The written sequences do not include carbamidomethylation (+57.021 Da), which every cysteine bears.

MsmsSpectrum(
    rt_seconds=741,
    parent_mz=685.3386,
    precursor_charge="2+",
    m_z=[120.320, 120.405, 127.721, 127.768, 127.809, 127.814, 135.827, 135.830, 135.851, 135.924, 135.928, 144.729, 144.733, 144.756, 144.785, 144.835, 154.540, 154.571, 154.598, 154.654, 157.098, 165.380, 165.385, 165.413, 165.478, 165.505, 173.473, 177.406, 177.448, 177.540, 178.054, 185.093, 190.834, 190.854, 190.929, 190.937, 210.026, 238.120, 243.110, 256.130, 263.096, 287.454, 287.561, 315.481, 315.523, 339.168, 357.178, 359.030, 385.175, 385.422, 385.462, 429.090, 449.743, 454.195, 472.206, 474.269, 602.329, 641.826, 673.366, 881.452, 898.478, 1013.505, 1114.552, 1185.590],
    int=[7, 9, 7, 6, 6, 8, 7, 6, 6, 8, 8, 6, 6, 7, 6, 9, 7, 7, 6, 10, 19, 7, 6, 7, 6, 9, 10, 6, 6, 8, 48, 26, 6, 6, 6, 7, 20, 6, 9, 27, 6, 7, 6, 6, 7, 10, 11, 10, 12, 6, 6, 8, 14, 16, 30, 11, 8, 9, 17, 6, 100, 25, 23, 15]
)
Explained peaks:
474.27	y4
602.33	y5
673.37	y6
898.48	y8
449.74	y8(2+)
1013.51	y9
1114.55	y10
1185.59	y11
641.83	y12(2+)
185.09	b2
256.13	b3
357.18	b4
472.21	b5
881.45	y8-17
238.12	b3-18
339.17	b4-18
454.20	b5-18
157.10	a2
385.18	PATD internal
What it could be:
1) SPATDPQAQAQQK, 99%
Modified residues: none
Molecular formula: C56H92N18O22
Precursor mass error: -0.5 ppm
Intensity explained: 51%
Bond coverage: 8 of 12
Species: Kuenenia stuttgartiensis
Neutral mass: 1368.663 Da
Order taken from the database: P6-Q7, A10-K13

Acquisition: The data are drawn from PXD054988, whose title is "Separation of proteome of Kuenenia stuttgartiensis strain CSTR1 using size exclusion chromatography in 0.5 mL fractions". Sample: Candidatus Kuenenia stuttgartensis. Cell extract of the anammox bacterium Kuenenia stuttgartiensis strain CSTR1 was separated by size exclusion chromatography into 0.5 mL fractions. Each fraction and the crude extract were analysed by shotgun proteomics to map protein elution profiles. Sample conditions: run type: fraction series; strain: CSTR1; material: cell extract; extract: size exclusion fraction F3 (0.5 mL); fraction: F3. The digestion used trypsin. Run on Orbitrap Fusion, fragmented with HCD.